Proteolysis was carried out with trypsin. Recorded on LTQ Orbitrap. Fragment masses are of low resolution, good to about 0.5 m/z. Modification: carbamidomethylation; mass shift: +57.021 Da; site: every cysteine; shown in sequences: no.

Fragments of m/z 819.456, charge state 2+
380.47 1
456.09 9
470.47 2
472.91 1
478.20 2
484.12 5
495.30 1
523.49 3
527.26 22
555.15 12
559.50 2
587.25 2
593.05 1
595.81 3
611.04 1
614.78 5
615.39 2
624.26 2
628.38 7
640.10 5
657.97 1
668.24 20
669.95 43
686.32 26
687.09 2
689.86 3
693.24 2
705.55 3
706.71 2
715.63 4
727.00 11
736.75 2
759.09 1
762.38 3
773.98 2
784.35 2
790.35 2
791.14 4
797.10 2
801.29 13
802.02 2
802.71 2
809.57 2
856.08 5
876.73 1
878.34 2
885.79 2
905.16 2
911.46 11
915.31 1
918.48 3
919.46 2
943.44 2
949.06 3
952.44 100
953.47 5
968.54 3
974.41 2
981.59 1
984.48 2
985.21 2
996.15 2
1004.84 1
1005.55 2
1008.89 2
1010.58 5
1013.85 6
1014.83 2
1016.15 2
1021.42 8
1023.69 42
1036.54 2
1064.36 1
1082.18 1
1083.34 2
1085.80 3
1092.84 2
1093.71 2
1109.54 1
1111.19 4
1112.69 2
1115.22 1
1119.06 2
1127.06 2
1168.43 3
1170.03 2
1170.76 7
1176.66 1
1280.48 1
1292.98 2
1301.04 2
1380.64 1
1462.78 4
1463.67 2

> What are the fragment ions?
y10	952.44
y14++	669.95
y11	1023.69
b7	686.32
y5	527.26
b7-H2O	668.24
b10	911.46
y12	1170.76
y6	628.38
y10 M+1	953.47
b11	1010.58
b13	1168.43
b6	615.39
a6	587.25

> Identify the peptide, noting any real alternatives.
ADLPAFAPGAVTGPVVR (0.99)